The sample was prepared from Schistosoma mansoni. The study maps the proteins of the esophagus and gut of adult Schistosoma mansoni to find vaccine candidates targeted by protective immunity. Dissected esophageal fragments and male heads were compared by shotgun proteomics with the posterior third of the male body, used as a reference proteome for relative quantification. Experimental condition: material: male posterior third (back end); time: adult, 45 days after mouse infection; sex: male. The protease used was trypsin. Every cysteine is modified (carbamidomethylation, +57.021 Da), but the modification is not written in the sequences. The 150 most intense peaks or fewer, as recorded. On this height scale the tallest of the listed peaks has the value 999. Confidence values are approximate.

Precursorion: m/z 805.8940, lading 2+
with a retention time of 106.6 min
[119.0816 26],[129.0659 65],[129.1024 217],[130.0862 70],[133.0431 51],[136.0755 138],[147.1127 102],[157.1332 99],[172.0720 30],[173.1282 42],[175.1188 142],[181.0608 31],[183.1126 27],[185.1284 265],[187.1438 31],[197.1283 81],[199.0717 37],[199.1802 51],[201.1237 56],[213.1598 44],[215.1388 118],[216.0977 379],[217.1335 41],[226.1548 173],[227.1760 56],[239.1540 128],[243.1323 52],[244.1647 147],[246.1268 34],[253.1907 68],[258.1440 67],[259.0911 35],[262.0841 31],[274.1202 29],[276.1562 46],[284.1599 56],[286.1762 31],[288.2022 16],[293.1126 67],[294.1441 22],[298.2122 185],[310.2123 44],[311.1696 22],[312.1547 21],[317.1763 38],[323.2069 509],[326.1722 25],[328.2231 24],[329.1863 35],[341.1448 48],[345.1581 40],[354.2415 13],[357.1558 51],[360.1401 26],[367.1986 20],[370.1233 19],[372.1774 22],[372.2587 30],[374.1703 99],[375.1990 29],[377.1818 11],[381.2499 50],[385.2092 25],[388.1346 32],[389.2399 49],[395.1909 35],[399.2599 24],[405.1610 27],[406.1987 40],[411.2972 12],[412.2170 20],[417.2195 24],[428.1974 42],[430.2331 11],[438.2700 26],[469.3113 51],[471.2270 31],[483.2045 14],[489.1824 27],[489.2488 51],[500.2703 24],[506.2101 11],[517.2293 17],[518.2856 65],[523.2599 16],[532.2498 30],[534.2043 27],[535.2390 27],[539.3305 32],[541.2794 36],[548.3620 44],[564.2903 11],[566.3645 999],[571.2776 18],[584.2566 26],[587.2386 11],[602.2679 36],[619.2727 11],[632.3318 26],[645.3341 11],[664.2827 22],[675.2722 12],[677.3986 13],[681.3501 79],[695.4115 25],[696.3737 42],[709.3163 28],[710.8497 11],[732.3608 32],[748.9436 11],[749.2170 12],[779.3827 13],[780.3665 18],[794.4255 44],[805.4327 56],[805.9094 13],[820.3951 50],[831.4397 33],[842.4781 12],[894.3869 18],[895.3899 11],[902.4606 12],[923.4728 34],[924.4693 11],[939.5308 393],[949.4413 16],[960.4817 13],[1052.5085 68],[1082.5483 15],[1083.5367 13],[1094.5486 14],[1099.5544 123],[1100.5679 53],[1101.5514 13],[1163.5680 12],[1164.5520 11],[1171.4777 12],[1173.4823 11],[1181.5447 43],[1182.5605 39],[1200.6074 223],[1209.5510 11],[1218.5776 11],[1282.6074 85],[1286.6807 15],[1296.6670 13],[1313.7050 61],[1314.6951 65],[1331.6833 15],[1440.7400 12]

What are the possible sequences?
TNLTEEELYEIEK (confidence 0.99)

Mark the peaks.
- 147.1127: y1 +K
- 276.1562: y2 +E
- 389.2399: y3 +I
- 518.2856: y4 +E
- 681.3501: y5 +Y
- 794.4255: y6 +L
- 923.4728: y7 +E
- 1052.5085: y8 +E
- 1181.5447: y9 +E
- 1282.6074: y10 +T
- 216.0977: b2 +TN
- 329.1863: b3 +L
- 430.2331: b4 +T
- 129.1024: y1-H2O
- 130.0862: y1-NH3
- 258.1440: y2-H2O
- 500.2703: y4-H2O
- 1163.5680: y9-H2O
- 1164.5520: y9-NH3
- 199.0717: b2-NH3
- 311.1696: b3-H2O
- 312.1547: b3-NH3
- 412.2170: b4-H2O
- 136.0755: immonium Y
- 924.4693: y7 M+1